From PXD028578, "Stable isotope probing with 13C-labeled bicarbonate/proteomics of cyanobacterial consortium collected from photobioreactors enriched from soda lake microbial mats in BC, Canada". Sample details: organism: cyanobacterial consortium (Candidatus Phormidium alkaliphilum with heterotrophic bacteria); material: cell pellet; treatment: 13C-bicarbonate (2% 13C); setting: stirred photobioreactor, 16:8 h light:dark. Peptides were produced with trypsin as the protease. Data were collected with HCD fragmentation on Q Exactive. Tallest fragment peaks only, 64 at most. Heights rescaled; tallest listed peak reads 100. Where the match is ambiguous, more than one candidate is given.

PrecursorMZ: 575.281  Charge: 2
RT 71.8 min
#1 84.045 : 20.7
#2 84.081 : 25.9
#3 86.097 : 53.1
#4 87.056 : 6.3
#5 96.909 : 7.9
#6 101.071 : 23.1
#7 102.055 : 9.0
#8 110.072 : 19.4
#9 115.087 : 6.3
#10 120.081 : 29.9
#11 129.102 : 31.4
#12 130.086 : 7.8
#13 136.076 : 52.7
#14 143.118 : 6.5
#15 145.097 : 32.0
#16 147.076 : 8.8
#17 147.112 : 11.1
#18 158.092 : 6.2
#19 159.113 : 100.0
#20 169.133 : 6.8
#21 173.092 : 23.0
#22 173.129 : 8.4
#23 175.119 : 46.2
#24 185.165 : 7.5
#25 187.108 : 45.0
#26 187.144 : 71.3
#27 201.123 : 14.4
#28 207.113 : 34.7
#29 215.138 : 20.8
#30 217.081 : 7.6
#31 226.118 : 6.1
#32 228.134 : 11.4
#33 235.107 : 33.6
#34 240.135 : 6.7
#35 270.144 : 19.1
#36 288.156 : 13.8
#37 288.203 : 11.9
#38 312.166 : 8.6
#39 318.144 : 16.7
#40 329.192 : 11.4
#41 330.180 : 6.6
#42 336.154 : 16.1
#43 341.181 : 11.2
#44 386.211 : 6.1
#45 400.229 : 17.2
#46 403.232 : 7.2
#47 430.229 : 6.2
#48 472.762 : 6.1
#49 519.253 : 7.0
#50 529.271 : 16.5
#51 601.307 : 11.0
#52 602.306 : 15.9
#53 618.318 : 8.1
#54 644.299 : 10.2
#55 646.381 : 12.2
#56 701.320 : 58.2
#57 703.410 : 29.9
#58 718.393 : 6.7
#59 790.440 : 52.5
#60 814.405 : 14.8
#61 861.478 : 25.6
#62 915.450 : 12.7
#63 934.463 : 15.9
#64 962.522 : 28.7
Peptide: YATLGDEAPGR, 99%
Elemental formula: C49H76N14O18
Share of listed intensity explained: 35%
Bonds covered: 8 of 10
Marked peaks: y7 (701.320), imm(L/I) (86.097), imm(Y) (136.076), y1 (175.119), a2 (207.113), b2 (235.107), imm(E-H2O) (84.045), y4 (400.229), b3-H2O (318.144), y5 (529.271), b3 (336.154), y8 (814.405), y9 (915.450), y3 (329.192), y6 (644.299), imm(E) (102.055), y3-NH3 (312.166), y1-NH3 (158.092), int APG (226.118)